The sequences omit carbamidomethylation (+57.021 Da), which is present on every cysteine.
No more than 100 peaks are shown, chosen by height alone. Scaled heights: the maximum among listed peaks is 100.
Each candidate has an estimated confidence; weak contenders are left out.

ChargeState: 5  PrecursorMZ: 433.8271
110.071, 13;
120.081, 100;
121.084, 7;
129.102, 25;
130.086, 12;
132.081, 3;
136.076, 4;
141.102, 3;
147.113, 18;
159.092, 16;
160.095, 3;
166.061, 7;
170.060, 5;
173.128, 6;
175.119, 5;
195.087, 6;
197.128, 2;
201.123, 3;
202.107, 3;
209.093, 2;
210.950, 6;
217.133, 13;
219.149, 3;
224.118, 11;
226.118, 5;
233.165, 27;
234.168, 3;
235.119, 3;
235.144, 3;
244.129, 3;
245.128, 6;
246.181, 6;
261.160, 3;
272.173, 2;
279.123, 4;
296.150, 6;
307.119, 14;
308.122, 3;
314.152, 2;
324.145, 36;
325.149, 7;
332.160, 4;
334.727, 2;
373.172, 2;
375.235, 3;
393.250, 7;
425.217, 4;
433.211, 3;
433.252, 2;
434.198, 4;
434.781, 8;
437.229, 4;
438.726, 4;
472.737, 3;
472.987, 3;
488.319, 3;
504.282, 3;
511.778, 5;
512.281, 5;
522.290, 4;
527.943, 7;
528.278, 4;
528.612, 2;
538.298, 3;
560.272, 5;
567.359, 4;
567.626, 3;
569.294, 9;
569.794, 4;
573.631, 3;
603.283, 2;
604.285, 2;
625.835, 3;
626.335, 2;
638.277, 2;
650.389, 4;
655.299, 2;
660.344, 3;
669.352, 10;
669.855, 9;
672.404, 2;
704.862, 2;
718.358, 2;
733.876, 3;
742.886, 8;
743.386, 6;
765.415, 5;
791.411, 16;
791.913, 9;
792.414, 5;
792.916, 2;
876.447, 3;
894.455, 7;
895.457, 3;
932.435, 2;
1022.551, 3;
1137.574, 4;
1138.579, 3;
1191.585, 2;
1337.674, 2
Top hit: FIWHPFSIDKEDKEFVK
Match confidence: very strong, 99%
Formula: C105H149N23O27; Precursor mass error: -0.1 ppm; Matched intensity: 76%; Cleavages seen: 15 of 16; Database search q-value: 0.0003; Protein match: Ferroxidase HEPHL1 (HEPHL1, Q6MZM0); Location: 601-617; Species: Homo sapiens
Ion assignments:
y1	147.113
y2	246.181
y3	393.250
y3²⁺	197.128
y4	522.290
y5	650.389
y6	765.415
y7	894.455
y8	1022.551
y8²⁺	511.778
y9	1137.574
y9²⁺	569.294
y10²⁺	625.835
y11²⁺	669.352
y12²⁺	742.886
y13²⁺	791.411
y13³⁺	527.943
y14³⁺	573.631
b2	261.160
y1-H2O	129.102
y1-NH3	130.086
y4-H2O	504.282
y7-H2O	876.447
y7-H2O²⁺	438.726
y11-H2O²⁺	660.344
y12-H2O²⁺	733.876
a2	233.165
SI-CO internal	173.128
SI internal	201.123
PF-CO internal	217.133
HP internal	235.119
DK internal	244.129
PF internal	245.128
WH-CO internal	296.150
PFS-H2O internal	314.152
WH internal	324.145
PFS internal	332.160
DKE internal	373.172
IWH internal	437.229
PFSID internal	560.272
imm(H)	110.071
imm(F)	120.081
imm(W)	159.092
imm(F) iso1	121.084
imm(W) iso1	160.095
a2 iso1	234.168
WH internal iso1	325.149
y8²⁺ iso1	512.281
y13³⁺ iso1	528.278
y13³⁺ iso2	528.612
y9²⁺ iso1	569.794
y10²⁺ iso1	626.335
y11²⁺ iso1	669.855
y12²⁺ iso1	743.386
y13²⁺ iso1	791.913
y13²⁺ iso2	792.414
y13²⁺ iso3	792.916
y7 iso1	895.457
y9 iso1	1138.579

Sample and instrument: In terms of species, the sample is from Homo sapiens. Conditions of this sample: material: laser-microdissected glomeruli from FFPE kidney allograft biopsy. Enzyme: trypsin. Measurements were performed with Orbitrap Fusion Lumos as the instrument.